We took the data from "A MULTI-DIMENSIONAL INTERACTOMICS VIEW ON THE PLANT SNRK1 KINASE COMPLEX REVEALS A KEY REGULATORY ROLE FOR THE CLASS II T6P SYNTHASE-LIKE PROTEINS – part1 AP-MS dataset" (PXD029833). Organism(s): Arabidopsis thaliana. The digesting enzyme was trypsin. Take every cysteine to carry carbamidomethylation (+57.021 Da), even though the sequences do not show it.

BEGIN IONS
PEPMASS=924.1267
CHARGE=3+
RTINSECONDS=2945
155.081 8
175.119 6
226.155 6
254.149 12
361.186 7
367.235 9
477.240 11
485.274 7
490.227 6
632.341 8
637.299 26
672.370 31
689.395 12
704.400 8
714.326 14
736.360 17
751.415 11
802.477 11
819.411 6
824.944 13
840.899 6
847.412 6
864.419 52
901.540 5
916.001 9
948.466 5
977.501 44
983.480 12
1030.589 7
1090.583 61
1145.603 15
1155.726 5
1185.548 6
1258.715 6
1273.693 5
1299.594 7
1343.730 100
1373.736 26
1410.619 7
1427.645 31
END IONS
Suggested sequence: KEQVFSTYSDNQPGVLIQVFEGER
Match probability: 99%
PTMs: none
Chemical formula: C123H188N32O41
Monoisotopic mass: 2769.3610 Da
Matched intensity: 74%
Cleavages seen: 14 of 23
Source protein: Heat shock 70 kDa protein 2 (HSP70-2, P22954)
Peak assignments:
155.081: int. PG
175.119: y1
254.149: int. PGV
361.186: y3
367.235: int. PGVL
485.274: b4
490.227: y4
632.341: b5
637.299: y5
672.370: y12++
714.326: b12++
736.360: y6
840.899: b15++
864.419: y7
977.501: y8
983.480: b8
1090.583: y9
1185.548: b10
1299.594: b11
1343.730: y12
1410.619: b12-NH3
1427.645: b12